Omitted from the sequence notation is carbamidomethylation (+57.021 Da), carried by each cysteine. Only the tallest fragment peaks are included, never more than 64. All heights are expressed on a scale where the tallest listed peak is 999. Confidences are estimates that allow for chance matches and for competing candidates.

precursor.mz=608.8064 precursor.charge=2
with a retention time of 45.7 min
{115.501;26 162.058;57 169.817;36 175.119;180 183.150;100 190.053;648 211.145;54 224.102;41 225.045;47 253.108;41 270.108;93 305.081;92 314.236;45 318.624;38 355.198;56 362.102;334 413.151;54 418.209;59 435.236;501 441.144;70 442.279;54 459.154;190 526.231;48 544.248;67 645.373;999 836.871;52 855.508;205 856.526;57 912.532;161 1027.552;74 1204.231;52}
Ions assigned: {"175.12": "y1", "435.24": "y3", "645.37": "y5", "855.51": "y7", "912.53": "y8", "1027.55": "y9", "190.05": "b1", "305.08": "b2", "362.10": "b3", "459.15": "b4", "418.21": "y3-NH3", "441.14": "b4-H2O", "162.06": "a1", "183.15": "int PL-CO", "211.15": "int PL", "270.11": "int DGP"}
Top candidate: [+42.0106]-M[+15.9949]DGPLPLPYR
Est. probability: 0.99
Runners-up: n/a
PTMs: acetylation on the N-terminus and oxidation on M1; Molecular formula: C55H85N13O16S; Monoisotopic mass: 1215.5958 Da; Mass error: +2.0 ppm; Share of listed intensity explained: 84%; Protein: Sestrin-3 (SESN3, P58005); Protein positions: 99-108; Protein's organism: Homo sapiens; Residues whose order the peaks leave open: P6-L7, P8-Y9

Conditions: The sample is from Homo sapiens. Digestion: trypsin. Acquired with HCD fragmentation.